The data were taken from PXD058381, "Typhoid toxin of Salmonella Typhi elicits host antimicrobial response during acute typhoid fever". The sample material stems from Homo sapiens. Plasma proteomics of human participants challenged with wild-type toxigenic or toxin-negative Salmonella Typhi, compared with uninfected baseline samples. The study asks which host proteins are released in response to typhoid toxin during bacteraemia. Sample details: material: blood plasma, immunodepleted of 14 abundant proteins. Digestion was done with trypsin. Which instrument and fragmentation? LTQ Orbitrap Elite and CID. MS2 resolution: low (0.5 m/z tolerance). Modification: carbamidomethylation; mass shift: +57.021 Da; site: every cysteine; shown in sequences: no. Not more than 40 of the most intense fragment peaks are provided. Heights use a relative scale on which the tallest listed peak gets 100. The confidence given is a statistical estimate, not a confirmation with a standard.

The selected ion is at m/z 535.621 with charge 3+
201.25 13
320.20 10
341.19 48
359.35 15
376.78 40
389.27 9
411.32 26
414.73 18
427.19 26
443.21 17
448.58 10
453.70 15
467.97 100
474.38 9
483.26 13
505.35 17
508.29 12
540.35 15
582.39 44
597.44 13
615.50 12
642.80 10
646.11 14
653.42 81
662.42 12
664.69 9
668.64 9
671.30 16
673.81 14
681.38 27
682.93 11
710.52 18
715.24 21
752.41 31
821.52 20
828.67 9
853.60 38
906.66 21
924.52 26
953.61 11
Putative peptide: (fo)-RPWNVASLIYETK [medium]
Neutral mass: 1603.841 Da
Peaks accounted for: 540.35: y4 | 653.42: y5 | 853.60: y7 | 427.19: y7^2 | 924.52: y8 | 662.42: y11^2 | 582.39: b4 | 681.38: b5 | 341.19: b5^2 | 752.41: b6 | 376.78: b6^2 | 411.32: b7-H2O^2 | 467.97: b8-H2O^2 or b3